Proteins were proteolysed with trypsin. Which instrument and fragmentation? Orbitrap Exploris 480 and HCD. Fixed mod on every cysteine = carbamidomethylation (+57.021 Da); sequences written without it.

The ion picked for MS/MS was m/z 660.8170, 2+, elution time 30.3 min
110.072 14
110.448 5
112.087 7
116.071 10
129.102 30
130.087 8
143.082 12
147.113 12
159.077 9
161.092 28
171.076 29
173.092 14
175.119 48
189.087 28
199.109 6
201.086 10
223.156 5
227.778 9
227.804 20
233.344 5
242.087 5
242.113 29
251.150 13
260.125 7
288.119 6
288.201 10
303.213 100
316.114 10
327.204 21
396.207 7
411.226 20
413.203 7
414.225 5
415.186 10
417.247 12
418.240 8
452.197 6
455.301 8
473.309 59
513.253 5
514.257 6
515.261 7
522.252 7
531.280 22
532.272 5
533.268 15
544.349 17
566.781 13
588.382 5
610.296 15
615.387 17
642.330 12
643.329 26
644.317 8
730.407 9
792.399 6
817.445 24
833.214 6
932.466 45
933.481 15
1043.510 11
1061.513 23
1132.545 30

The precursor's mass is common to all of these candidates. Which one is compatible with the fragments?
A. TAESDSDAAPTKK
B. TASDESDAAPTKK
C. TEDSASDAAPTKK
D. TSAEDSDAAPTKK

Option D: TSAEDSDAAPTKK. Matching b and y ions: 9 for A, 10 for B, 7 for C and 13 for D.

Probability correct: 0.99
Fragment annotation: y1 (147.11), y4 (473.31), y5 (544.35), y6 (615.39), y7 (730.41), y8 (817.45), y9 (932.47), y10 (1061.51), y11 (1132.55), y11^2+ (566.78), y12^2+ (610.30), b2 (189.09), b3 (260.13), y1-H2O (129.10), y1-NH3 (130.09), y4-H2O (455.30), y10-H2O (1043.51), y10-H2O^2+ (522.25), b2-H2O (171.08), b3-H2O (242.11), a2 (161.09), int(AA) (143.08), int(SA) (159.08), int(AE-CO) (173.09), int(PT) (199.11), int(AE) (201.09), int(SAE) (288.12), int(AED) (316.11), int(PTK) (327.20)